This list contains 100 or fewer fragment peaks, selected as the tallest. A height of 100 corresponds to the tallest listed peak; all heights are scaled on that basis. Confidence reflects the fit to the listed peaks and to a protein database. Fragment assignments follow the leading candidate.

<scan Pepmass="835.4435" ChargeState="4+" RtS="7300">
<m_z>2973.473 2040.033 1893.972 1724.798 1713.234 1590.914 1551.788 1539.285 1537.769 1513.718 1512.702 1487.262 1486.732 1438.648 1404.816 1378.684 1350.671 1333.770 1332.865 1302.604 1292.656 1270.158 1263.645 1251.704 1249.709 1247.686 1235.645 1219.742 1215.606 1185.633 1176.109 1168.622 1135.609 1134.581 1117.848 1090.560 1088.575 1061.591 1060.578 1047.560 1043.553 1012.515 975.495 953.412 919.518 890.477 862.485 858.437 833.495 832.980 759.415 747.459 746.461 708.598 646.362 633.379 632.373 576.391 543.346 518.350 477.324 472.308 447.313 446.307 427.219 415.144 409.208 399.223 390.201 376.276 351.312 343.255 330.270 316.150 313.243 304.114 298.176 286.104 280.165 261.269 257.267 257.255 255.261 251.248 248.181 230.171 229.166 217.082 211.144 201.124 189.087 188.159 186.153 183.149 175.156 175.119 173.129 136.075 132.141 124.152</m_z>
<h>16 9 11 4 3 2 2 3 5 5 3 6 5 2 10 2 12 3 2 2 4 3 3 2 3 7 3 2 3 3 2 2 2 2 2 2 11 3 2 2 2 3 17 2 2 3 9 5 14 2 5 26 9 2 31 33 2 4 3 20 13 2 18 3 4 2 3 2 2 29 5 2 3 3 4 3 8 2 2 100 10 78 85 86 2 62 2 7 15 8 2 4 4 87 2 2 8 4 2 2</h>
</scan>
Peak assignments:
- 376.28: y1 +K[+229.1629]
- 477.32: y2 +T
- 576.39: y3 +V
- 747.46: y5 +GN
- 862.49: y6 +D
- 1219.74: y7 +K[+229.1629]
- 1404.82: y9 +AN
- 1893.97: y13
- 211.14: b2 +PI
- 298.18: b3 +S
- 427.22: b4 +E
- 1185.63: b9
- 1012.52: y14-NH3 2+
- 1247.69: y16-NH3 2+
- 280.17: b3-H2O
- 409.21: b4-H2O
- 183.15: a2
- 399.22: a4
- 286.10: internal SES-H2O
- 304.11: internal SES
- 543.35: internal ANK[+229.1629]
- 230.17: tag ion
Ranked matches:
* PISESEANK[+229.1629]IFDVC[+57.0215]DANK[+229.1629]DGNVTK[+229.1629] 99%
Mods: a TMT 6/10/11-plex tag on K9, carbamidomethylation on C14, a TMT 6/10/11-plex tag on K18 and a TMT 6/10/11-plex tag on K24
Elemental formula: C135[13C]12H239N34[15N]3O48S
Precursor mass error: +0.5 ppm
Bond coverage: 12 of 23
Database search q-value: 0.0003
Observed mass: 3337.745 Da
Order not fixed by the main ion series: P1-I2, S5-K9, I10-F11, D12-D15, A16-N17, G20-N21

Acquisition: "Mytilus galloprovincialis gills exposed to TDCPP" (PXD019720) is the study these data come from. Organism: Mytilus galloprovincialis. Recorded for this sample: run type: fraction series; material: gills; mixed conditions: control, solvent control (acetone) and TDCPP 10 µg/L at 7 and 28 days; extract: high pH reversed-phase peptide fraction; fraction: fraction 4. Enzymatic digestion was performed using trypsin. Mass spectrometer used: LTQ Orbitrap Elite.